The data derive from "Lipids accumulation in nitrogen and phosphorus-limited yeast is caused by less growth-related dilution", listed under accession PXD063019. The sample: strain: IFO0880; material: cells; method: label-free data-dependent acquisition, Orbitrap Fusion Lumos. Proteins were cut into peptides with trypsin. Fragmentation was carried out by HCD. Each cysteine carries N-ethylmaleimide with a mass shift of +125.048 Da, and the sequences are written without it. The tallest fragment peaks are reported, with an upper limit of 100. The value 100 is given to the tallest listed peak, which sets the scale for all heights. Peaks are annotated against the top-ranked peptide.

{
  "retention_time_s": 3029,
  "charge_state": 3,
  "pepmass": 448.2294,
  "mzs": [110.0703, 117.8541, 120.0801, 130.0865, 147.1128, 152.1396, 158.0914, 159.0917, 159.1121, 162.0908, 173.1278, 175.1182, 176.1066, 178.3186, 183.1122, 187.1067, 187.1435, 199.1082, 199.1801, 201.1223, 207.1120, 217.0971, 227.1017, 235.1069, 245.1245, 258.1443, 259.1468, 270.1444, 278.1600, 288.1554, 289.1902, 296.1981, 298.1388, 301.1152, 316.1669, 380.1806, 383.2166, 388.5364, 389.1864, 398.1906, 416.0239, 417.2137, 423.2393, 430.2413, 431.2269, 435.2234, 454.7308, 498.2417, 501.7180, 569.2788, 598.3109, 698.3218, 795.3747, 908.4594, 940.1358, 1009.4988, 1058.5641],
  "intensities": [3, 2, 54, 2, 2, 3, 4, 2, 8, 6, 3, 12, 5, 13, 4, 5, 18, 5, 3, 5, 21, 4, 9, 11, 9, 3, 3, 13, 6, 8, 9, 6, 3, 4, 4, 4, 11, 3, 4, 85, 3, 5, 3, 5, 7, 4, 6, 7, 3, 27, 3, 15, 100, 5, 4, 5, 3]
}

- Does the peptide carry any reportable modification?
  Modifications to report: none.

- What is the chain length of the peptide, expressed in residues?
  12 residues in total.

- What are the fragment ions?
  y1: 175.1182
y3: 383.2166
y4: 498.2417
y5: 569.2788
y6: 698.3218
y7: 795.3747
y7 2+: 398.1906
y8: 908.4594
y8 2+: 454.7308
y9: 1009.4988
y11 2+: 598.3109
b2: 235.1069
b4: 435.2234
y1-NH3: 158.0914
y7-H2O 2+: 389.1864
b2-H2O: 217.0971
b3-H2O: 316.1669
b4-H2O: 417.2137
a2: 207.1120
internal-SV-CO: 159.1121
internal-VT-CO: 173.1278
internal-VT-H2O: 183.1122
internal-SV: 187.1067
internal-PE-CO: 199.1082
internal-VT: 201.1223
internal-PE: 227.1017
internal-SVT-H2O: 270.1444
internal-SVT: 288.1554
internal-PEA: 298.1388
imm. H: 110.0703
imm. F: 120.0801

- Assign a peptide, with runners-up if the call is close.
  #1 FSVTIPEADAHR, 99%

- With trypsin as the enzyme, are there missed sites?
  No missed cleavages.